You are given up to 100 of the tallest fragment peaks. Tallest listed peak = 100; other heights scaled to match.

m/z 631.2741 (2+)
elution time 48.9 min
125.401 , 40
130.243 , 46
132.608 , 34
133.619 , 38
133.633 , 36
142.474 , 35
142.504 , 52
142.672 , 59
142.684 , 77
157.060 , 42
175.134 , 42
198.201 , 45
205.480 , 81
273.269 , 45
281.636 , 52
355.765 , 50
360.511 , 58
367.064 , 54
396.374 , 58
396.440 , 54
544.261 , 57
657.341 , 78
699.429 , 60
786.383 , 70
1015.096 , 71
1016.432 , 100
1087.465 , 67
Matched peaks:
ion	m/z
b_2-H2O	157.06
y_4	544.26
y_5	657.34
y_6	786.38
y_8	1016.43
y_9	1087.47
Top hit: SSADDEIEETR(+10) (almost certain)
Monoisotopic mass: 1260.5345 Da
Explained intensity: 28%
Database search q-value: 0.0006
Protein's organism: Homo sapiens
Observed mass: 1260.534 Da

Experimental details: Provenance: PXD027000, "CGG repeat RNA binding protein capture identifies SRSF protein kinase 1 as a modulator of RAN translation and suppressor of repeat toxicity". The material is from Homo sapiens. Conditions of this sample: strain: HEK293T; material: cells; extract: FLAG pull-down of PP7-tagged RNA. Peptides were produced with trypsin as the protease. Fragment spectra were generated by HCD and measured on Orbitrap Fusion.